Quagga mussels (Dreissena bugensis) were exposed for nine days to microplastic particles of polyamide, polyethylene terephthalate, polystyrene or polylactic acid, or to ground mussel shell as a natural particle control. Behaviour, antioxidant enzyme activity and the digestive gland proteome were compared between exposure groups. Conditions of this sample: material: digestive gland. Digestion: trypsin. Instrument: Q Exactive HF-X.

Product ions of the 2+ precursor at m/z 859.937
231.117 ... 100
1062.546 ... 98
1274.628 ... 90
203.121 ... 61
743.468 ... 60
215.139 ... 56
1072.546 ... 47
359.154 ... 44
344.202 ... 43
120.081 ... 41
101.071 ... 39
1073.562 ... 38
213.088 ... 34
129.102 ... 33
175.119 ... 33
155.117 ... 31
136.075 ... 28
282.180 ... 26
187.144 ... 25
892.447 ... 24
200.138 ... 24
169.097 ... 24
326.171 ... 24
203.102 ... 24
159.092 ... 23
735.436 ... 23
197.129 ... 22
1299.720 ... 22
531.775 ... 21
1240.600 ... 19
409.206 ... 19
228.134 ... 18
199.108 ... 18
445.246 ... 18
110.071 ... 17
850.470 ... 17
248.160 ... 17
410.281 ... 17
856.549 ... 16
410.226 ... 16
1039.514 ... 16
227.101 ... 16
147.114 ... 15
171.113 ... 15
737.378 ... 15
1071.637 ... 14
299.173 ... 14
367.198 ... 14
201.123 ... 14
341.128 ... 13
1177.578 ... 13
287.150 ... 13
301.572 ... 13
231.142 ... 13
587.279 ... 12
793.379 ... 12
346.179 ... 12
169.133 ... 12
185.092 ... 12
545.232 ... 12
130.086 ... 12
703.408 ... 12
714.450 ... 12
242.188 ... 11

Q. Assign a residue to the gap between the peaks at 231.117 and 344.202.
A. The residue matching the gap of 113.085 is leucine or isoleucine (L/I), residue mass 113.084.

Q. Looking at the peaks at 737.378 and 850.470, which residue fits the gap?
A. The spacing comes out at 113.092. That corresponds to leucine or isoleucine (L/I), residue mass 113.084.

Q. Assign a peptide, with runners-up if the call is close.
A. VMLTPDPDLNTIFDK
Match probability: 99%

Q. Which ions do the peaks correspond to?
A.
- 231.12: b2
- 1062.55: y9
- 1274.63: y11
- 203.12: a2
- 344.20: b3
- 120.08: imm(F)
- 129.10: y1-H2O
- 326.17: int. PDL
- 531.78: y9^2
- 409.21: y3
- 445.25: b4
- 850.47: y7
- 147.11: y1
- 737.38: y6
- 1177.58: y10
- 346.18: int. MLT
- 130.09: y1-NH3

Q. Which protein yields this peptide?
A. EF-hand domain-containing protein (DPMN_181671, A0A9D4I4M4, Dreissena polymorpha), residues 252 to 266.

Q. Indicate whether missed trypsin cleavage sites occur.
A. No site was missed.

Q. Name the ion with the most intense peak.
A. At m/z 231.117 the ion is b2, which denotes the first 2 residues (VM), charge 1+.

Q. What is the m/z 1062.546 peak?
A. m/z 1062.546 is y9: the last 9 residues (PDLNTIFDK), charge 1+.